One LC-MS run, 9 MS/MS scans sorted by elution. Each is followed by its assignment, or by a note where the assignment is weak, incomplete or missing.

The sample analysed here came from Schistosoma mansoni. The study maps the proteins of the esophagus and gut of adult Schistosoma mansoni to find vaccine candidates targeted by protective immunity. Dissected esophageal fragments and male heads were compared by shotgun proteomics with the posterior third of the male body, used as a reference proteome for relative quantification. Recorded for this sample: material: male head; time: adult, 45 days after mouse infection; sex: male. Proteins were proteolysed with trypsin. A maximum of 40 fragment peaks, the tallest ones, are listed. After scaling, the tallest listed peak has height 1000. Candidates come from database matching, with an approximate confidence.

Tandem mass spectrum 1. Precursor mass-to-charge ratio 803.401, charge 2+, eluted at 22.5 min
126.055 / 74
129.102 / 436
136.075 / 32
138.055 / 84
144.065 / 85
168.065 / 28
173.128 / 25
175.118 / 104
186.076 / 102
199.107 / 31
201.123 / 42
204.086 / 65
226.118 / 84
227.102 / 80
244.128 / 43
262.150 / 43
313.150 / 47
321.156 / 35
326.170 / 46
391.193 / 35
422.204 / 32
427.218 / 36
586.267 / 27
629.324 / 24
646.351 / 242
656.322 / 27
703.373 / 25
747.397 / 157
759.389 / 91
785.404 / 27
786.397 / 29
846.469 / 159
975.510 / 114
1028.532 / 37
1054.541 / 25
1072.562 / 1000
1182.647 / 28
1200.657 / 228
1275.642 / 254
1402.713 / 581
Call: TAASGRSQ[+0.9840]SRLSNNR
Match confidence: 0.20
Alternatives: TAASGRSQSRLSN[+0.9840]NR, 0.10; TAASGRSQSRLSNN[+0.9840]R, 0.10; something else, 0.60
The fragments leave the site open.
Fragment matches (top candidate): 175.12 y1; 226.12 b3-H2O; 244.13 b3; 313.15 b4-H2O; 629.32 y11-H2O++; 846.47 y7; 975.51 y8; 1275.64 y11

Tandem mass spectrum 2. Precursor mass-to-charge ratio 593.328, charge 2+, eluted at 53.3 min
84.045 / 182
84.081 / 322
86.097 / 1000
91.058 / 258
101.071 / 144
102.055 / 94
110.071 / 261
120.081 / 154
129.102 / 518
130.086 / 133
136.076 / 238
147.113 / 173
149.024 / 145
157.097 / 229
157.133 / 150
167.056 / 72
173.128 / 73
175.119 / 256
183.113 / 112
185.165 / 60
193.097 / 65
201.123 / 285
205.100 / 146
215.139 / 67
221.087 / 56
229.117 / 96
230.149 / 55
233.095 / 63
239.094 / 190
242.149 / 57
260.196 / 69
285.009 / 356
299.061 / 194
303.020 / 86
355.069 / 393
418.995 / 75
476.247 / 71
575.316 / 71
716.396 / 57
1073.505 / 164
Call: EVLQQN[+0.9840]NVLK
Match confidence: 0.30
Alternatives: EVLQQNN[+0.9840]VLK, 0.25; EVLQQ[+0.9840]NNVLK, 0.10; something else, 0.35
The fragments leave the site open.
Fragment matches (top candidate): 84.05 Imm-E-H2O; 84.08 Imm-K-NH3; 86.10 Imm-L/I; 101.07 Imm-Q; 102.06 a1; 129.10 y1-H2O; 130.09 y1-NH3; 147.11 y1; 201.12 a2; 229.12 b2; 260.20 y2; 716.40 y6

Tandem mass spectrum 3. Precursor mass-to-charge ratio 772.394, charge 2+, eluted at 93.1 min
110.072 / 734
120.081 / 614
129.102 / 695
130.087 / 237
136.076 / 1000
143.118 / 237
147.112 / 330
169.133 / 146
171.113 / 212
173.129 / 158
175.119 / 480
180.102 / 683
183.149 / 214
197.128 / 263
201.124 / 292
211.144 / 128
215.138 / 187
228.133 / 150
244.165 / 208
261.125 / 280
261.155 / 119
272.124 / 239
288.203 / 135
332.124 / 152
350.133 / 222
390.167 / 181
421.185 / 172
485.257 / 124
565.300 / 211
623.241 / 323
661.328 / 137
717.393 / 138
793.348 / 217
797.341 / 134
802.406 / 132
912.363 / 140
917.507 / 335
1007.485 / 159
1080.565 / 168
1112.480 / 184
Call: FSDLYSLKEEVGR as its M+1 isotope
Match confidence: 0.80
Alternatives: something else, 0.20
Fragment matches: 120.08 Imm-F; 136.08 Imm-Y; 175.12 y1; 332.12 b3-H2O; 350.13 b3; 717.39 y6; 917.51 y8; 1080.57 y9

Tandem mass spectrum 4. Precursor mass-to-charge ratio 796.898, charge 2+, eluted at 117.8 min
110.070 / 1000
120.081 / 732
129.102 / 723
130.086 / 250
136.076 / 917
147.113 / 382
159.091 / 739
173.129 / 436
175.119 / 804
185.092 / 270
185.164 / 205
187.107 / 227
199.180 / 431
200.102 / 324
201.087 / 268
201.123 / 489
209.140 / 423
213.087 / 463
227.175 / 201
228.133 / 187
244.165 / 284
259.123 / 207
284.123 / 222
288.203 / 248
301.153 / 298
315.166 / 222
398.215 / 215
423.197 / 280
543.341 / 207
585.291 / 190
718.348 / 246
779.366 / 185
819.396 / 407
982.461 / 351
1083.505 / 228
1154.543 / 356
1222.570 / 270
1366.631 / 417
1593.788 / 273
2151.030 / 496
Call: ILPDATYTWEVER
Match confidence: 0.99
Bonds covered: 7 of 12
Fragment matches: 136.08 Imm-Y; 159.09 Imm-W; 175.12 y1; 199.18 a2; 227.18 b2; 284.12 internal PDA; 718.35 y5; 819.40 y6; 982.46 y7; 1083.51 y8; 1154.54 y9; 1366.63 y11

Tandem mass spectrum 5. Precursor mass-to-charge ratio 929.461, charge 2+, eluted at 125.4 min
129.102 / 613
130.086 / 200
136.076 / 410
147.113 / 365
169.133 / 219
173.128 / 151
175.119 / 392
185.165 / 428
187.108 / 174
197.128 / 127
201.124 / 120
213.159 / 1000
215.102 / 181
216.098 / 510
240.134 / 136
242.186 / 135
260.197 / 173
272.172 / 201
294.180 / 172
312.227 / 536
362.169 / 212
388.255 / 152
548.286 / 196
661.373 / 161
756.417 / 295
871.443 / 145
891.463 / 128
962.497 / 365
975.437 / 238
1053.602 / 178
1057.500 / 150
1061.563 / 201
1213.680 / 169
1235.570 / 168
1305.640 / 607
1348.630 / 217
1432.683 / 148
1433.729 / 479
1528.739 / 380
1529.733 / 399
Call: TNLPPVSTSYENYMLK as its M+1 isotope
Match confidence: 0.85
Alternatives: something else, 0.15
Bonds covered: 5 of 15
Taxon: Schistosoma mansoni
Fragment matches: 129.10 y1-H2O; 130.09 y1-NH3; 136.08 Imm-Y; 147.11 y1; 216.10 b2; 242.19 y2-H2O; 260.20 y2; 1235.57 y10; 1528.74 y13; 1529.73 y13 iso1

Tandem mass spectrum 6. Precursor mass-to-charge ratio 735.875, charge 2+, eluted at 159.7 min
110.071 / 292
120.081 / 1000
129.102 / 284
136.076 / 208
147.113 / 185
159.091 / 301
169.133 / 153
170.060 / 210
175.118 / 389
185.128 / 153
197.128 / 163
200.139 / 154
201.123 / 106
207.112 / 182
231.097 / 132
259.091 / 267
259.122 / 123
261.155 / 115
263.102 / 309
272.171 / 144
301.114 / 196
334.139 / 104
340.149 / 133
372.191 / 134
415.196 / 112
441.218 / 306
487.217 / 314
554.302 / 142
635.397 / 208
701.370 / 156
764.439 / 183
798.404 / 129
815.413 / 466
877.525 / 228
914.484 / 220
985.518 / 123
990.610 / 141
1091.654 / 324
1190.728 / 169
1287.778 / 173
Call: IASIHSC[+57.0215]FGGGHVK as its M+1 isotope
Match confidence: 0.25
Alternatives: EEVMALAALMTYK as its M+1 isotope, 0.20; something else, 0.55
Different peptides fit this precursor.
Fragment matches (top candidate): 110.07 Imm-H; 120.08 Imm-F; 129.10 y1-H2O; 147.11 y1; 185.13 b2; 554.30 y6; 701.37 y7

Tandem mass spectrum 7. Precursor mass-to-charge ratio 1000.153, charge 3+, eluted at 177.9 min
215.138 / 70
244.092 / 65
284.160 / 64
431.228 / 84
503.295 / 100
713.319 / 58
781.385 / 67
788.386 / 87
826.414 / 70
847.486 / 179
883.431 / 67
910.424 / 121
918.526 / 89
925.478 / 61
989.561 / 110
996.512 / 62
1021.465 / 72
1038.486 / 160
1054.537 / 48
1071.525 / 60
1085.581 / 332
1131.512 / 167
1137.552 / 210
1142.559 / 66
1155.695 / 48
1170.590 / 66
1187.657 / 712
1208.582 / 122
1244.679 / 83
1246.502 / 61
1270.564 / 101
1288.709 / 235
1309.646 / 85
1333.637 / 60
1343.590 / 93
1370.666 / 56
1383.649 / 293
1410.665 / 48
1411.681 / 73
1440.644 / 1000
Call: KLSEALEQENVEAFTTAVQEYDNITR
Match confidence: 0.90
Bonds covered: 10 of 25
Taxon: Schistosoma mansoni
Fragment matches: 503.30 y4; 781.39 y6; 910.42 y7; 1021.47 y8-NH3; 1038.49 y8; 1137.55 y9; 1142.56 b10; 1208.58 y10; 1309.65 y11; 1370.67 b12; 1410.67 y12

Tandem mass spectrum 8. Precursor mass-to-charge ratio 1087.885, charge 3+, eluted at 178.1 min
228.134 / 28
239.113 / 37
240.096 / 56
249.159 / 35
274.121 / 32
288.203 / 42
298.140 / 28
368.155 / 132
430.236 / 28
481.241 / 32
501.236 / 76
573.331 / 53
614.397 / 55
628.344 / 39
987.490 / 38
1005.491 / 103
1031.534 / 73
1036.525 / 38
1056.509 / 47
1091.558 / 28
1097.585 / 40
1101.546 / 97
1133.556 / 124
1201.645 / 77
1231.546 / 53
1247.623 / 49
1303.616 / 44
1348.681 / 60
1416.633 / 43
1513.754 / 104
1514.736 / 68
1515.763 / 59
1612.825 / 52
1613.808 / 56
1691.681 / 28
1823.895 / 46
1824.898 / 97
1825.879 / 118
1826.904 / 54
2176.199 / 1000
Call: QQQLYEIGNLLHPDVPISN[+0.9840]NEEDNLVIR
Match confidence: 0.80
Alternatives: QQQLYEIGNLLHPDVPISNN[+0.9840]EEDNLVIR, 0.05; something else, 0.15
The fragments leave the site open.
Taxon: Schistosoma mansoni
Fragment matches (top candidate): 239.11 b2-H2O; 240.10 b2-NH3; 288.20 y2; 368.16 b3-NH3; 481.24 b4-NH3; 614.40 y5; 1056.51 b9-H2O; 1101.55 y9; 1303.62 y11; 1513.75 y13; 1612.83 y14; 1824.90 y16

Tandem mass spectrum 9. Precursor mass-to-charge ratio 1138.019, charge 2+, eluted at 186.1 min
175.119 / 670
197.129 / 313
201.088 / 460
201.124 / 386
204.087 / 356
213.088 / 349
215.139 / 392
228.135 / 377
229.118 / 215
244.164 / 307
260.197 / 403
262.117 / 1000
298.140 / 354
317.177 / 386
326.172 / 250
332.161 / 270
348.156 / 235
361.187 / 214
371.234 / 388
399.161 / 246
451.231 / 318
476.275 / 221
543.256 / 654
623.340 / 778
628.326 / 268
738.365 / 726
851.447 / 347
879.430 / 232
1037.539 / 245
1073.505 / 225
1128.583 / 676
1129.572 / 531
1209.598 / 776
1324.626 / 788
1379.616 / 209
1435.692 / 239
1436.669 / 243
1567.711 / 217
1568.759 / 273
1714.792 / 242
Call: EAFNVFDQN[+0.9840]GDSVIDFSEIK
Match confidence: 0.99
Bonds covered: 13 of 19
Taxon: Schistosoma mansoni
Fragment matches: 201.09 b2; 201.12 internal ID-CO; 229.12 internal ID; 260.20 y2; 262.12 internal FN; 348.16 b3; 361.19 internal FNV; 371.23 y3-H2O; 476.28 y4; 543.26 b5-H2O; 623.34 y5; 738.37 y6; 851.45 y7; 1037.54 y9; 1073.51 y19++; 1209.60 y11; 1324.63 y12; 1567.71 y14; 1714.79 y15